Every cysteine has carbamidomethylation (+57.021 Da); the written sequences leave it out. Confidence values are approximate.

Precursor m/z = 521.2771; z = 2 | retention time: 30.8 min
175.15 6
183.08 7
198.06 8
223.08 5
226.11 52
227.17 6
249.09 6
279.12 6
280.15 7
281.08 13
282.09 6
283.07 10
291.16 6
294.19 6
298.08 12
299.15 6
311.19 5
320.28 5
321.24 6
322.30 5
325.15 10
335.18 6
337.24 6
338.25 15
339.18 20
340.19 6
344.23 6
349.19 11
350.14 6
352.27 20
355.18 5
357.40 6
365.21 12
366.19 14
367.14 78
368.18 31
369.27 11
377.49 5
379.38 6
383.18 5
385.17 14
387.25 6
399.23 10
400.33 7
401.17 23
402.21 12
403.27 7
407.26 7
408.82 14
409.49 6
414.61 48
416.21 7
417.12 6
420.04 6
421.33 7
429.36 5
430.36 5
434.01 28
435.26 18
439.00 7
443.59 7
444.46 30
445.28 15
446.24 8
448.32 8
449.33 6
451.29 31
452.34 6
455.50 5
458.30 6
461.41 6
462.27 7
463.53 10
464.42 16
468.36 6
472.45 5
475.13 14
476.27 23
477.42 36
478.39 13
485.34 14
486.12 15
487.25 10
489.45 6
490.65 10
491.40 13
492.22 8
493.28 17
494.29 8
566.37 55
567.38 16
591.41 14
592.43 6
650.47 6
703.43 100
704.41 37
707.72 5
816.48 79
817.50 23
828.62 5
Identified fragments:
- 175.15: y1
- 338.25: y2
- 451.29: y3
- 566.37: y4
- 703.43: y5
- 352.27: y5^2
- 816.48: y6
- 408.82: y6^2
- 226.11: b2
- 339.18: b3
- 476.27: b4
- 591.41: b5
- 458.30: b4-H2O
- 198.06: a2
- 311.19: a3
- 448.32: a4
- 452.34: y3 M+1
- 567.38: y4 M+1
- 592.43: b5 M+1
- 817.50: y6 M+1
Likeliest peptide: (+26)-AQIHDIYR, 85%
Mods: an acetaldehyde adduct on the N-terminus; Monoisotopic mass: 1040.5403 Da; Backbone bonds with an ion: 6 of 7; Taxon: Trypanosoma cruzi; Neutral mass: 1040.540 Da; Order not fixed by the main ion series: A1-Q2

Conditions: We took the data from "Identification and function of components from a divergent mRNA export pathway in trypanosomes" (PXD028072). Source species: Trypanosoma cruzi Dm28c. Conditions of this sample: strain: Dm28c; treatment: pull-down bait TceIF4AIII. The proteins underwent trypsin digestion. Data acquired on LTQ Orbitrap XL ETD. Fragment masses are of low resolution, good to about 0.5 m/z.